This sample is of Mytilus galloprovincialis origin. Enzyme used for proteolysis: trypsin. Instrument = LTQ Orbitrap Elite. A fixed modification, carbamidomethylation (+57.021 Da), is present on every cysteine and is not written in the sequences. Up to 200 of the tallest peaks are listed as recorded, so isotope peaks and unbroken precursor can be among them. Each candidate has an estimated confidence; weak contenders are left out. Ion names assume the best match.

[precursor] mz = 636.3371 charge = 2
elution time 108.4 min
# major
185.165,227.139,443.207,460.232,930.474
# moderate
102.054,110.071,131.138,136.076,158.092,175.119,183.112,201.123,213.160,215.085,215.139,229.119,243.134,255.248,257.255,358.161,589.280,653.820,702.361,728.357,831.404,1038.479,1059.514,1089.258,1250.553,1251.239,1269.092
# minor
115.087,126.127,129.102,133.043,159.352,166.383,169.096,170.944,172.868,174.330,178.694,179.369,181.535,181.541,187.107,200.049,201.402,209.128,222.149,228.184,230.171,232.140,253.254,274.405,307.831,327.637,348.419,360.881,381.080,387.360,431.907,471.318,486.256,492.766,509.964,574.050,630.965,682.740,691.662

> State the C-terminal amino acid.
Arginine, symbol R.

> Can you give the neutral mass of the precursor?
Neutral mass: 1270.660 Da; formula: (m/z − 1.00728) × 2.

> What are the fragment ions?
175.119 y1+; 460.232 y4+; 589.280 y5+; 702.361 y6+; 831.404 y7+; 930.474 y8+; 1059.514 y9+; 213.160 b2+; 158.092 y1-NH3+; 443.207 y4-NH3+; 185.165 a2+; 358.161 EVE internal; 102.054 imm. E

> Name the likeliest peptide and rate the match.
VLEVEIEPGMR
Confidence: high
Alternative assignments: none in contention

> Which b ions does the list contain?
b2.

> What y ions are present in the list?
y1, y4, y5, y6, y7, y8 and y9.

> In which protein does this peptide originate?
DnaJ homolog subfamily B member 11 (MGAL_10B002755, A0A8B6DP55), residues 208 to 218.